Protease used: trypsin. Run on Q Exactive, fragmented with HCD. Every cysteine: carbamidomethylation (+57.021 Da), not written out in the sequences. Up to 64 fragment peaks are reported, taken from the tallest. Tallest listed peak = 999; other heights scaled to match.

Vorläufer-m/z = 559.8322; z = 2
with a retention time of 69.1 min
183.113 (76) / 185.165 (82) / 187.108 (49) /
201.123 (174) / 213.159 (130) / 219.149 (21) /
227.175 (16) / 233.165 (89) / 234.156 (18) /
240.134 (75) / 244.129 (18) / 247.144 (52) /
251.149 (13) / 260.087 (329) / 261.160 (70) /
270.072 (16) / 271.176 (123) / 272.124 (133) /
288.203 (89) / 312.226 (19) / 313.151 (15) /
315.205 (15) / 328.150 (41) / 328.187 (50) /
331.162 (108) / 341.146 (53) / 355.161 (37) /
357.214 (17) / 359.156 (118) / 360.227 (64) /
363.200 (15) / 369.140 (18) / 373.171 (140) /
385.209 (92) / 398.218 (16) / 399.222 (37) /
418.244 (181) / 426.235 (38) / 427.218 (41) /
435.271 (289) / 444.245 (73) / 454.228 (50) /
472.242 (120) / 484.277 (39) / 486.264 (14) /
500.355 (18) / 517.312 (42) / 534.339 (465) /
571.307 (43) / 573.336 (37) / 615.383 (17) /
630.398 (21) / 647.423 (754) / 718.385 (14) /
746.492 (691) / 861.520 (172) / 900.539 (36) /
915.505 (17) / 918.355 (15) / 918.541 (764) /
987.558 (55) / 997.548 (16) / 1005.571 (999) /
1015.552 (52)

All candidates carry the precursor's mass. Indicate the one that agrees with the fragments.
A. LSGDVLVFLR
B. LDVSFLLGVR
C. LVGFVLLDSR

Answer: A, LSGDVLVFLR.

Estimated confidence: 99%
Matched peaks: b2-18 = 183.113; int. VL-28 = 185.165; b2 = 201.123; int. VL = 213.159; int. VF-28 = 219.149; int. FL-28 = 233.165; b3-18 = 240.134; int. VF = 247.144; int. SGD = 260.087; int. FL = 261.160; y2-17 = 271.176; int. GDV = 272.124; y2 = 288.203; int. VLV = 312.226; int. DVL = 328.187; b4-18 = 355.161; int. SGDV = 359.156; int. LVF = 360.227; b4 = 373.171; int. GDVL = 385.209; y3-17 = 418.244; y3 = 435.271; a5 = 444.245; b5-18 = 454.228; b5 = 472.242; y4-17 = 517.312; y4 = 534.339; y5-17 = 630.398; y5 = 647.423; y6 = 746.492; y7 = 861.520; y8 = 918.541; y9-18 = 987.558; y9 = 1005.571